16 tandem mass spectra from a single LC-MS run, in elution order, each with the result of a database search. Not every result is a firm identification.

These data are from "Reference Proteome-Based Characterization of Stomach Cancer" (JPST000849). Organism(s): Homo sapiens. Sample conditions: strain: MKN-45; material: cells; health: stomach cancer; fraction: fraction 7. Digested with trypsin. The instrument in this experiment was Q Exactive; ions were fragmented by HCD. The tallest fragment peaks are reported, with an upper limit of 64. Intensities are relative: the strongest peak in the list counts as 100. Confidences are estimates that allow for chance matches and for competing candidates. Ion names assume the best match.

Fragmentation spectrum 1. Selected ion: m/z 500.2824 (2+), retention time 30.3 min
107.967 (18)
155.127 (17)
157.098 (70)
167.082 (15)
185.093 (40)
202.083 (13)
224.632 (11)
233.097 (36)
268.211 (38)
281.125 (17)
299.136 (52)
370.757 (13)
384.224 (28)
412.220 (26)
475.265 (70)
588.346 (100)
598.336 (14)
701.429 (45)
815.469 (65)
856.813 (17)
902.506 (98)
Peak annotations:
475.265,y4
588.346,y5 +L
701.429,y6 +I
815.469,y7 +N
902.506,y8 +S
185.093,b2 +PS
299.136,b3 +N
412.220,b4 +I
167.082,b2-H2O
281.125,b3-H2O
157.098,a2
384.224,a4
202.083,int(SN)
Best hit: PSNILVNSR
Probability correct: 99%
Alternatives: none

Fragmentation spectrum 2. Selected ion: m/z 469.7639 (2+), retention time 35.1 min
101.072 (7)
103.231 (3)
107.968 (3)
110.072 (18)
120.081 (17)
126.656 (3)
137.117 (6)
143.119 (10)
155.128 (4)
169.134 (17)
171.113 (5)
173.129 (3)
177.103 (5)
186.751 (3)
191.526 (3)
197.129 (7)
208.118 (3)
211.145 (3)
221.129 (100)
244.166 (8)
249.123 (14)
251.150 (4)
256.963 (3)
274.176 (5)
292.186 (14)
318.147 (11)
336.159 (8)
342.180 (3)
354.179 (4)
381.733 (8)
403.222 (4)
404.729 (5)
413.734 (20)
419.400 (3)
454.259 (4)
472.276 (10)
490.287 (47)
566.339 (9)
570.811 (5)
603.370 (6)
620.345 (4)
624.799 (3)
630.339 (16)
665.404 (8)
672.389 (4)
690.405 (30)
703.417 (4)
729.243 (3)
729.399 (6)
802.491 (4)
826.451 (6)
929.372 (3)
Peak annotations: no ion series assigned
Best hit: no peptide assigned

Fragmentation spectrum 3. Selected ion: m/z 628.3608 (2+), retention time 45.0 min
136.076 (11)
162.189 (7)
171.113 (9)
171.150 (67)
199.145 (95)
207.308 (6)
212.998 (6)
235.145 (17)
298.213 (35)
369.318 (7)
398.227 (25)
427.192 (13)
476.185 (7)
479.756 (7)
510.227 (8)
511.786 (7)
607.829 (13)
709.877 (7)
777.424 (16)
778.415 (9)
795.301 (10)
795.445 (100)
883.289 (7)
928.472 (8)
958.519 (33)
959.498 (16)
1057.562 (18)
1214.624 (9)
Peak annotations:
795.445,y7
398.227,y7 2+
958.519,y8 +Y
479.756,y8 2+
199.145,b2 +VV
298.213,b3 +V
778.415,y7-NH3
171.150,a2
427.192,int(PSNQ)
136.076,immonium Y
Best hit: VVVYPSNQTLK[Label:13C(6)15N(2)]
Probability correct: 70%
Alternatives: another sequence or form (30%)

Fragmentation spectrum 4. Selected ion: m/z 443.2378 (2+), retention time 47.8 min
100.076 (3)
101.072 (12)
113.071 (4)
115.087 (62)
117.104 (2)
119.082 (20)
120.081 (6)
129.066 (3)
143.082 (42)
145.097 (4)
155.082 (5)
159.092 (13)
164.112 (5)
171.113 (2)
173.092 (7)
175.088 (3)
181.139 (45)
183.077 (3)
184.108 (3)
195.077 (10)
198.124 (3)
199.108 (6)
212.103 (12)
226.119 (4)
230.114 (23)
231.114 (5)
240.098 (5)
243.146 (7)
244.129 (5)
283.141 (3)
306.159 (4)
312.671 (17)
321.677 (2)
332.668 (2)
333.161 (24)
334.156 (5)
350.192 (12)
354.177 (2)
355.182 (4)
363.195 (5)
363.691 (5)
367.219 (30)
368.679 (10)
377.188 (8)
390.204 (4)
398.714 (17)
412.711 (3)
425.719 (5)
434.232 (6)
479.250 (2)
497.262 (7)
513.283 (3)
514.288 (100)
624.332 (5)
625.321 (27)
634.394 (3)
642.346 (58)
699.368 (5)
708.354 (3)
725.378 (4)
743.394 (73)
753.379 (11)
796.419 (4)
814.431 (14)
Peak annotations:
181.139,y1 +R[Label:13C(6)]
367.219,y2 +W
514.288,y3 +F
642.346,y4 +Q
321.677,y4 2+
743.394,y5 +T
814.431,y6 +A
143.082,b2 +AA
244.129,b3 +T
164.112,y1-NH3
350.192,y2-NH3
497.262,y3-NH3
624.332,y4-H2O
625.321,y4-NH3
725.378,y5-H2O
363.195,y5-H2O 2+
363.691,y5-NH3 2+
796.419,y6-H2O
398.714,y6-H2O 2+
226.119,b3-H2O
354.177,b4-H2O
115.087,a2
434.232,precursor-H2O 2+
145.097,int(AT-CO)
155.082,int(AT-H2O)
173.092,int(AT)
212.103,int(TQ-H2O)
230.114,int(TQ)
306.159,int(FW-CO)
334.156,int(FW)
101.072,immonium Q
120.081,immonium F
159.092,immonium W
Best hit: AATQFWR[Label:13C(6)]
Probability correct: 99%
Alternatives: none

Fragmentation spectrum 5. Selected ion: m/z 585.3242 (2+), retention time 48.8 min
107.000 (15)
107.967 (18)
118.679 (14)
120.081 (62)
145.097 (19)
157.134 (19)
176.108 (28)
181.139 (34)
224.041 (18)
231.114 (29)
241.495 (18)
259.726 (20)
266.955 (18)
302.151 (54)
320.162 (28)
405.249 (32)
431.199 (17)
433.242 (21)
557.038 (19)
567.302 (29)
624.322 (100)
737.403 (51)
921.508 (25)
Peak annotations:
567.302,y6
624.322,y7 +G
737.403,y8 +I
921.508,y10 +AI
320.162,b3 +FTA
433.242,b4 +I
231.114,b2-H2O
302.151,b3-H2O
405.249,a4
120.081,immonium F
Best hit: FTAIIGPNGSGK[Label:13C(6)15N(2)]
Probability correct: 90%
Alternatives: none

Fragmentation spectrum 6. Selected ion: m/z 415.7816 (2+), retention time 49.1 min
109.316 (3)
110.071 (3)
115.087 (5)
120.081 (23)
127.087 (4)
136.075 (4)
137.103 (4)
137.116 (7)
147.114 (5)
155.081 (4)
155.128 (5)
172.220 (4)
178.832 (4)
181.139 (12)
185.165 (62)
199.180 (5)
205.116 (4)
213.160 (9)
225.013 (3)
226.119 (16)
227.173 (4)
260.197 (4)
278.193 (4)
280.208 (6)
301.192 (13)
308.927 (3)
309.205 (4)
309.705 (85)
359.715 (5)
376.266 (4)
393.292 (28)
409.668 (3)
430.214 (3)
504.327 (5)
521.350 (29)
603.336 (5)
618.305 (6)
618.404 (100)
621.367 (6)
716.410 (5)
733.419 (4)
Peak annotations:
181.139,y1 +R[Label:13C(6)]
280.208,y2 +V
393.292,y3 +L
521.350,y4 +Q
618.404,y5 +P
309.705,y5 2+
213.160,b2 +LV
376.266,y3-NH3
504.327,y4-NH3
301.192,y5-NH3 2+
185.165,a2
226.119,int(PQ)
Best hit: LVPQLVR[Label:13C(6)]
Probability correct: 99%
Alternatives: none

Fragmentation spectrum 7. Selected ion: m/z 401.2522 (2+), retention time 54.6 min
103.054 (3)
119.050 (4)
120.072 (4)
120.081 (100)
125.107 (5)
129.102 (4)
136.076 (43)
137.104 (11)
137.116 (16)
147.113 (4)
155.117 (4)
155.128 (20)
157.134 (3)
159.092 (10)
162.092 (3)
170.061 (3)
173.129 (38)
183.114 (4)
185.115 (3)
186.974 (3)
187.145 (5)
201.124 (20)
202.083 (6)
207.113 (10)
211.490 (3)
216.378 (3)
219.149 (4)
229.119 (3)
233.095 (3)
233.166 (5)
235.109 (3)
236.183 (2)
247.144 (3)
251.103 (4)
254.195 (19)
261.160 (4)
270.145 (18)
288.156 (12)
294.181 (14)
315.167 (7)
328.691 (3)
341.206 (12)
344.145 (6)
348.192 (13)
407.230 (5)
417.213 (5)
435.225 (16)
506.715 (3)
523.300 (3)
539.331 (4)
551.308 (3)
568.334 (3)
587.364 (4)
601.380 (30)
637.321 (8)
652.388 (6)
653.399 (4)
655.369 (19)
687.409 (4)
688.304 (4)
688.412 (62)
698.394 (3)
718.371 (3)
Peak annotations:
155.128,y1 +K[Label:13C(6)15N(2)]
254.195,y2 +V
601.380,y5 +SLF
688.412,y6 +S
201.124,b2 +LS
288.156,b3 +S
137.116,y1-H2O
236.183,y2-H2O
183.114,b2-H2O
270.145,b3-H2O
173.129,a2
219.149,int(FV-CO)
233.166,int(LF-CO)
247.144,int(FV)
261.160,int(LF)
348.192,int(SLF)
435.225,int(SSLF)
120.081,immonium F
Best hit: LSSLFVK[Label:13C(6)15N(2)]
Probability correct: 95%
Alternatives: none

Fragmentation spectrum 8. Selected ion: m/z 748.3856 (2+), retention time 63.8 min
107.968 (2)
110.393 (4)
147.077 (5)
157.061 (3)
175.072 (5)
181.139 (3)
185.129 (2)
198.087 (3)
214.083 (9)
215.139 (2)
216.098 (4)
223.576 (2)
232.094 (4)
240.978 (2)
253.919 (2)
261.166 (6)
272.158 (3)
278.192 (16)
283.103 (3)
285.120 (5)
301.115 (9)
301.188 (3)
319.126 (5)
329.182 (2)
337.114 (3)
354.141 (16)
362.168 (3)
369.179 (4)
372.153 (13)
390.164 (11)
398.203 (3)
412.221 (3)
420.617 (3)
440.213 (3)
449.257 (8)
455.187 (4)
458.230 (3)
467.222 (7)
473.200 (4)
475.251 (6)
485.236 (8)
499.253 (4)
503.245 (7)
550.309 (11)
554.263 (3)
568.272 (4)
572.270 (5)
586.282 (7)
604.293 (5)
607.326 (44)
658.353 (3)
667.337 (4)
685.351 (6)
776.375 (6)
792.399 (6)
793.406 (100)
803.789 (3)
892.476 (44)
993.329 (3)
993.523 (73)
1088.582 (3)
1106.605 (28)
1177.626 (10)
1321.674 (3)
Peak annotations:
181.139,y1 +R[Label:13C(6)]
278.192,y2 +P
449.257,y4 +GN
550.309,y5 +T
607.326,y6 +G
793.406,y7 +W
892.476,y8 +V
993.523,y9 +T
1106.605,y10 +L
175.072,b2 +SS
232.094,b3 +G
319.126,b4 +S
390.164,b5 +A
503.245,b6 +L
604.293,b7 +T
261.166,y2-NH3
776.375,y7-NH3
157.061,b2-H2O
214.083,b3-H2O
301.115,b4-H2O
372.153,b5-H2O
485.236,b6-H2O
586.282,b7-H2O
685.351,b8-H2O
147.077,a2
362.168,a5
475.251,a6
185.129,int(AL)
198.087,int(GSA-H2O)
215.139,int(LT)
216.098,int(GSA)
329.182,int(GSAL)
Best hit: SSGSALTVWGTGNPR[Label:13C(6)]
Probability correct: 99%
Alternatives: none

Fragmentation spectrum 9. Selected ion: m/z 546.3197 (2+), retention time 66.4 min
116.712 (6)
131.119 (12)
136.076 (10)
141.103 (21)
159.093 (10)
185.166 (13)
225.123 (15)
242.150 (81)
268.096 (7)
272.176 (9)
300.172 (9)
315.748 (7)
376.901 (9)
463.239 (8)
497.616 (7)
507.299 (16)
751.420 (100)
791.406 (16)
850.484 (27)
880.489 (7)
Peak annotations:
507.299,y4
751.420,y6 +PF
850.484,y7 +V
242.150,b2 +IQ
225.123,b2-NH3
Best hit: IQVPFPTQR[Label:13C(6)]
Probability correct: 80%
Alternatives: another sequence or form (20%)

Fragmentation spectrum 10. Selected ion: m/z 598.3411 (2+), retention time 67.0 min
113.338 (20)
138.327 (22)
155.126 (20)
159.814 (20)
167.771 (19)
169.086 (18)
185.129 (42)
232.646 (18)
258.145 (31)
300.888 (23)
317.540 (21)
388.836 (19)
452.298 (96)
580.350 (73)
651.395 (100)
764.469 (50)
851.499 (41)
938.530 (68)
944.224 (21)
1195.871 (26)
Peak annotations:
155.126,y1 +K[Label:13C(6)15N(2)]
452.298,y4 +PSL
580.350,y6 +GA
651.395,y7 +A
764.469,y8 +L
851.499,y9 +S
938.530,y10 +S
258.145,b3 +SGL
185.129,int(LA)
Best hit: SGLSSLAGAPSLK[Label:13C(6)15N(2)]
Probability correct: 99%
Alternatives: none

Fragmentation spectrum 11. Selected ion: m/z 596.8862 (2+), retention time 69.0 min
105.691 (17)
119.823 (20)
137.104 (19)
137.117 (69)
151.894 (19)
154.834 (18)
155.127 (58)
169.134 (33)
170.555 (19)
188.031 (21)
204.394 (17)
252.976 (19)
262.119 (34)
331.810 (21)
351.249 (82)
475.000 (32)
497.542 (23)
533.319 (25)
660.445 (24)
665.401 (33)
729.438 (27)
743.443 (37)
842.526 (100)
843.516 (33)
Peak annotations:
155.127,y1 +K[Label:13C(6)15N(2)]
351.249,y3 +PV
533.319,b5
842.526,b8 +PLV
137.117,y1-H2O
Best hit: K[Label:13C(6)15N(2)]GPELPLVPVK[Label:13C(6)15N(2)]
Probability correct: 85%
Alternatives: another sequence or form (15%)

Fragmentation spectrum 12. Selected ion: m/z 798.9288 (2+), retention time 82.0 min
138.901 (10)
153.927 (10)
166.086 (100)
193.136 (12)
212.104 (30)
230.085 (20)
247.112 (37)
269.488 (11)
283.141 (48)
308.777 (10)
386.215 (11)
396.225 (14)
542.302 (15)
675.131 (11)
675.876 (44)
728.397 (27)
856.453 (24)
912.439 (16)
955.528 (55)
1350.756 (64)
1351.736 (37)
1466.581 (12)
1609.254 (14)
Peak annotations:
386.215,y4
542.302,y6 +GV
728.397,y8 +SV
856.453,y9 +Q
955.528,y10 +V
1350.756,y14
675.876,y14 2+
247.112,b2 +VM[Oxidation]
212.104,int(PN)
283.141,int(PNA)
396.225,int(PNAI)
Best hit: VM[Oxidation]PNAIVQSVGVSSGK[Label:13C(6)15N(2)]
Probability correct: 90%
Alternatives: none

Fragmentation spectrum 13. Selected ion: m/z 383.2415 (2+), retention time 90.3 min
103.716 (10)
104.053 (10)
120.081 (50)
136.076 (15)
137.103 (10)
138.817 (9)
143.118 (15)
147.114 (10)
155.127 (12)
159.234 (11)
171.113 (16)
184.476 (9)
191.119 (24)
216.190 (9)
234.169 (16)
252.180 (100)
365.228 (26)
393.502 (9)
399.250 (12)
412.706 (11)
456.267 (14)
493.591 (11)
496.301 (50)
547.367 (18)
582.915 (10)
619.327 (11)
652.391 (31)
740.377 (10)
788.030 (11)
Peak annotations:
155.127,y1 +K[Label:13C(6)15N(2)]
252.180,y2 +P
399.250,y3 +F
496.301,y4 +P
652.391,y6 +GV
171.113,b2 +IG
234.169,y2-H2O
143.118,a2
120.081,immonium F
Best hit: IGVPFPK[Label:13C(6)15N(2)]
Probability correct: 99%
Alternatives: none

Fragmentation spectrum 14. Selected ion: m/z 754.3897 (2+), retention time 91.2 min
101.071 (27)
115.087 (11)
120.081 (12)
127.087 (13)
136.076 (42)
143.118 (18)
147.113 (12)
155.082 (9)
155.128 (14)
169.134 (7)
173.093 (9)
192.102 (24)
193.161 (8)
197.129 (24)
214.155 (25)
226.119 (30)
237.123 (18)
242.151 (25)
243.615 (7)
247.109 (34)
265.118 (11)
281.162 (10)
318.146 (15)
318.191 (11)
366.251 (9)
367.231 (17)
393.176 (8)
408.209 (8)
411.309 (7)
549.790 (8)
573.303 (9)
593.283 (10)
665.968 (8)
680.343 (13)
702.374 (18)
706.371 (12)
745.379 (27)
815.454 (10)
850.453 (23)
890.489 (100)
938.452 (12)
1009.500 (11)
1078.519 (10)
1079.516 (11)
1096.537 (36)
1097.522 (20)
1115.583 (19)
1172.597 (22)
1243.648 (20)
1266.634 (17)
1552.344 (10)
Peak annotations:
155.128,y1 +K[Label:13C(6)15N(2)]
318.191,y2 +Y
680.343,y5 +NTF
890.489,y7 +PL
1115.583,y9 +PQ
1172.597,y10 +G
1243.648,y11 +A
265.118,b2 +YT
393.176,b4 +AG
549.790,y9-NH3 2+
247.109,b2-H2O
318.146,b3-H2O
237.123,a2
745.379,precursor-H2O 2+
127.087,int(GP-CO)
155.082,int(GP)
173.093,int(TA)
226.119,int(PQ)
573.303,int(PLNTF)
101.071,immonium Q
120.081,immonium F
136.076,immonium Y
Best hit: YTAGPQPLNTFYK[Label:13C(6)15N(2)]
Probability correct: 95%
Alternatives: none
Likely co-fragmented peptide: QLGISATMLNASSSK/2 at m/z 754.39, with y1 147.113, b2 242.151, y4 408.209, y6 593.283, y7 706.371, y10 1009.500, y13 1266.634

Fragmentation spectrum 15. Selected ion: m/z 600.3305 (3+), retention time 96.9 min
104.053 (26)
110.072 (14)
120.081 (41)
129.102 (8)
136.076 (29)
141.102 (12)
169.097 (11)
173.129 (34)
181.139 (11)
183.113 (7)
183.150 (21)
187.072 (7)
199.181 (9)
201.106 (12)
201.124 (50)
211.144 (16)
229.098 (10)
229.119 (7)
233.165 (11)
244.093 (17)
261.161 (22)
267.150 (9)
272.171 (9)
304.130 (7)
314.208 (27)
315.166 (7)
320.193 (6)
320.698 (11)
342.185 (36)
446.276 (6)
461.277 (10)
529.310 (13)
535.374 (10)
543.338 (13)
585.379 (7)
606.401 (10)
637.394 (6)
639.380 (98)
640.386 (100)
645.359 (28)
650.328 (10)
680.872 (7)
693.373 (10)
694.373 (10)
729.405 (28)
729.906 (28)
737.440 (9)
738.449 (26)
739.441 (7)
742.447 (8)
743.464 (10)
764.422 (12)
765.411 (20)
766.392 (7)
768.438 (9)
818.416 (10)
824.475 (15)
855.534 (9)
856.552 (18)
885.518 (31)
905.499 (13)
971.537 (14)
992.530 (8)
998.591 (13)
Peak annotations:
181.139,y1 +R[Label:13C(6)]
446.276,y4 +PAP
543.338,y5 +P
272.171,y5 2+
640.386,y6 +P
320.698,y6 2+
768.438,y7 +Q
905.499,y8 +H
992.530,y9 +S
645.359,y12 2+ +PSL
680.872,y13 2+ +A
729.405,y14 2+ +P
229.098,b2 +MP
342.185,b3 +L
694.373,b7
261.161,y2-NH3
201.106,a2
650.328,int(PSLSHQ)
104.053,immonium M
110.072,immonium H
729.906,y14 2+ iso1
Best hit: MPLPAPSLSHQPPPAPR[Label:13C(6)]
Probability correct: 99%
Alternatives: none

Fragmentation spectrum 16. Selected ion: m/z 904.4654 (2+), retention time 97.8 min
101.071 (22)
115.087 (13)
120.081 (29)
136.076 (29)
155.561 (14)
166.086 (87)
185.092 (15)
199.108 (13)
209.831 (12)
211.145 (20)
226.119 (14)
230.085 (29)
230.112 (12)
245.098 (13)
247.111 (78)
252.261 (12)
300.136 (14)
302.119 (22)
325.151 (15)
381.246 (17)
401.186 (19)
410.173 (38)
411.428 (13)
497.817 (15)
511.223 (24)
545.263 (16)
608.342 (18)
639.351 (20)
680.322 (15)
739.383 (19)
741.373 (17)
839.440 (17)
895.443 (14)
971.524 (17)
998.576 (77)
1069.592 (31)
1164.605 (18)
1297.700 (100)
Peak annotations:
998.576,y9
1297.700,y12 +PMA
247.111,b2 +VM[Oxidation]
410.173,b3 +Y
511.223,b4 +T
895.443,precursor-H2O 2+
199.108,int(TP)
226.119,int(APG)
300.136,int(PMA)
401.186,int(TPMA)
136.076,immonium Y
Best hit: VM[Oxidation]YTPMAPGNYLISVK[Label:13C(6)15N(2)]
Probability correct: 90%
Alternatives: none